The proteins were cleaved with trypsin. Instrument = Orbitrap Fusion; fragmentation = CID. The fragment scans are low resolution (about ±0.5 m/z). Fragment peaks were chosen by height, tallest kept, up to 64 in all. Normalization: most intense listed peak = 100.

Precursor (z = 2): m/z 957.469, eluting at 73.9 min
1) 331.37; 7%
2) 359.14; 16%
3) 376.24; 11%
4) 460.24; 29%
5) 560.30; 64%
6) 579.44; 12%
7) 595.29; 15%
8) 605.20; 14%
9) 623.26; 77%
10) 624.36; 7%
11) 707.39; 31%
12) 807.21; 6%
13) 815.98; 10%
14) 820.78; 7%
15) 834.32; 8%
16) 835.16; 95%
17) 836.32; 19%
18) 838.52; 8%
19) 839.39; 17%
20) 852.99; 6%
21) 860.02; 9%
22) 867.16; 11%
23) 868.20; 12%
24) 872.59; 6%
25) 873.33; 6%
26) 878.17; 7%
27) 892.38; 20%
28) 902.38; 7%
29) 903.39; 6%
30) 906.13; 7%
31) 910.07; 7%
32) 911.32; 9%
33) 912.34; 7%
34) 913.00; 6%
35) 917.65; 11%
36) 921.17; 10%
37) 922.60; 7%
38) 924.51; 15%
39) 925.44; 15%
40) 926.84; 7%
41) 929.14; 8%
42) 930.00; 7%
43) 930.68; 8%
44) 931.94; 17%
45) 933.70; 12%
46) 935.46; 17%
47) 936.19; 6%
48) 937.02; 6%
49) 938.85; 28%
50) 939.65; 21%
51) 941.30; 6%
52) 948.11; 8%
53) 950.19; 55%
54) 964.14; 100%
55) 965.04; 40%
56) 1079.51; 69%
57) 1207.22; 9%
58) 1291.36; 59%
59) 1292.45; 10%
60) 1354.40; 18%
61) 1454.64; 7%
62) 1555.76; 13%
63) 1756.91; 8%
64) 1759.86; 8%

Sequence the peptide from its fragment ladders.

With m/z 957.469 and charge 2+, the precursor has a neutral mass of 1912.923 Da.

We read the y series from the C-terminus, starting from water plus a proton (19.018):
y1 376.24: +357.22 = K(+229.16)
y3 560.30: +184.06 = possibly A + L/I, or P + S (order not shown)
y4 707.39: +147.09 = F
y5 867.16: +159.77 = C(+57.02)
y6 964.14: +96.98 = P
y7 1079.51: +115.37 = D
y9 1291.36: +211.85 = possibly D + P, or L/I + V (order not shown)
y10 1454.64: +163.28 = Y
y11 1555.76: +101.12 = T
Remainder from the last y ion to MH+: 358.17 = E with the terminal +229.16

Beginning at a proton (1.007), read the b ions from the N-terminus:
b1 359.14: +358.13 = E with the terminal +229.16
b2 460.24: +101.10 = T
b3 623.26: +163.02 = Y
b5 835.16: +211.90 = possibly D + P, or L/I + V (order not shown)
b6 950.19: +115.03 = D
b8 1207.22: +257.03 = possibly A + W, or C(+57.02) + P, or E + Q, or R + T (order not shown)
b9 1354.40: +147.18 = F
Gap between the last b ion and the whole peptide (MH+, less water): 541.52 = a gap, not read here

Reading, N- to C-terminus: (tmt)-ETY<211.90>DPC(cam)F<184.06>K(tmt) (unresolved stretches are given as masses).

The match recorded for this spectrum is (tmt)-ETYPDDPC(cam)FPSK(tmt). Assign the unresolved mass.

Gap 211.90 -> PD (212.080)
Gap 184.06 -> PS (184.085)
Its calculated mass is 1912.928 Da, and the precursor gives 1912.923.

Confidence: confident, 99%
Peak annotations: 964.14 y6, 835.16 b5, 623.26 b3, 1079.51 y7, 560.30 y3, 1291.36 y9, 950.19 b6, 965.04 y6+i, 707.39 y4, 460.24 b2, 836.32 b5+i, 1354.40 b9, 359.14 b1, 595.29 a3, 605.20 b3-18, 1555.76 y11, 867.16 y5, 376.24 y1, 1292.45 y9+i, 1207.22 b8, 1454.64 y10, 624.36 b3+i, 331.37 a1, 807.21 a5